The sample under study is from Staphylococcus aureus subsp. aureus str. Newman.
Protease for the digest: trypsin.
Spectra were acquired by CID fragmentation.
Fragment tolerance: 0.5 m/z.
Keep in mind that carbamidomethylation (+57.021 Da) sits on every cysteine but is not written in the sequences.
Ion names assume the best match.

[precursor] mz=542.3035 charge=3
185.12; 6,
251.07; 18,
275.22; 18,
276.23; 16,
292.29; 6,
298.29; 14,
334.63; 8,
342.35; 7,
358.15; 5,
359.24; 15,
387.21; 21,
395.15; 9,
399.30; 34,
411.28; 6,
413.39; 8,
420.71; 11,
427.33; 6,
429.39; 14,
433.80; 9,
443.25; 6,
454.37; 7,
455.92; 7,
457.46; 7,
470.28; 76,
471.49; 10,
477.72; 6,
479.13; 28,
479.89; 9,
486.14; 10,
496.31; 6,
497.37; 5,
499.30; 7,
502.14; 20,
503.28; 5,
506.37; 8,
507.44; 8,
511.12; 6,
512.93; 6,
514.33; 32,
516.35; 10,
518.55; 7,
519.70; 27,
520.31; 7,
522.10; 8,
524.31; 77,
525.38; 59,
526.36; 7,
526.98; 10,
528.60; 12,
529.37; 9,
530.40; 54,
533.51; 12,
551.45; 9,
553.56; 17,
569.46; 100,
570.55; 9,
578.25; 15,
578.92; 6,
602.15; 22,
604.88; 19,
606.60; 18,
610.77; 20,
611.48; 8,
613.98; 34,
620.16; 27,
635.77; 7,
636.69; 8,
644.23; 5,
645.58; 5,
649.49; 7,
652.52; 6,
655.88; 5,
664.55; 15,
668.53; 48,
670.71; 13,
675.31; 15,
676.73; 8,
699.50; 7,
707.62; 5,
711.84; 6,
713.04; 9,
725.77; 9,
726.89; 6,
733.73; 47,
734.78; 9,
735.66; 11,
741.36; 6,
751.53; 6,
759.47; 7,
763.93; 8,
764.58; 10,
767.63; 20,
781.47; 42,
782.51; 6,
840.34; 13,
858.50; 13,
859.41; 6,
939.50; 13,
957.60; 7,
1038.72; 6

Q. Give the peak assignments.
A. y5 = 569.46; y4 = 470.28; y6 = 668.53; b13²⁺ = 613.98; y3 = 399.30; b4-H2O = 387.21; y7 = 767.63; y11²⁺ = 553.56; b14²⁺ = 664.55; b12²⁺ = 578.25; y2 = 298.29; b9 = 858.50; b10-H2O = 939.50; y14²⁺ = 713.04; y5+i = 570.55; y5-H2O = 551.45; y8²⁺ = 433.80; b10 = 957.60; b5 = 520.31; b8 = 759.47; y1 = 185.12; b9+i = 859.41

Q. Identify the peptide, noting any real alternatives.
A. EAGFDPAAVVVVATIR(+10)
Est. probability: 0.99

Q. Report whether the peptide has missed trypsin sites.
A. It has none.